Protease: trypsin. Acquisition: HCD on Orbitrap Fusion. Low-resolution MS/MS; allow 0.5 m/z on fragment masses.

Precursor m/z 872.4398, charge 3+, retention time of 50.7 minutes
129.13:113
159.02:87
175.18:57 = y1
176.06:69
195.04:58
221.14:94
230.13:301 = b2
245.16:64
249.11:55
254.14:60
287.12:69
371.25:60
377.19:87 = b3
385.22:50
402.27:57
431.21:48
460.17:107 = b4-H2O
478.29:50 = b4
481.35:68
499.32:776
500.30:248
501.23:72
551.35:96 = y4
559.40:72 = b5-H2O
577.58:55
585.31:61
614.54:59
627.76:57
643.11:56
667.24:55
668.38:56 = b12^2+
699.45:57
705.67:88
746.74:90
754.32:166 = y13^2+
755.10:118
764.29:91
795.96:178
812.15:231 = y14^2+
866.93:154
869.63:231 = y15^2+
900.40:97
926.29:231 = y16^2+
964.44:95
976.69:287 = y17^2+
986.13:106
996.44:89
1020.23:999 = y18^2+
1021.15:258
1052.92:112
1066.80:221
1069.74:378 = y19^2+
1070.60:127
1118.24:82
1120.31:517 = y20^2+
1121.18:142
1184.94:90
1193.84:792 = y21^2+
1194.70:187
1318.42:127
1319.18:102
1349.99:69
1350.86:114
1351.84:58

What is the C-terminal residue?
That is arginine (R).

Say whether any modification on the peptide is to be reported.
No.

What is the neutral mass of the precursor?
The calculation (m/z − 1.00728) × 3 returns 2614.298 Da.

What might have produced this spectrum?
TQFTVSTLDDVKNSGSIRDNYVR
Confidence: 99%

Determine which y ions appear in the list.
y1, y4, y13, y14, y15, y16, y17, y18, y19, y20 and y21.

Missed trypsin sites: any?
2 missed, following K12 and R18.

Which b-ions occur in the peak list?
b2, b3, b4 and b12.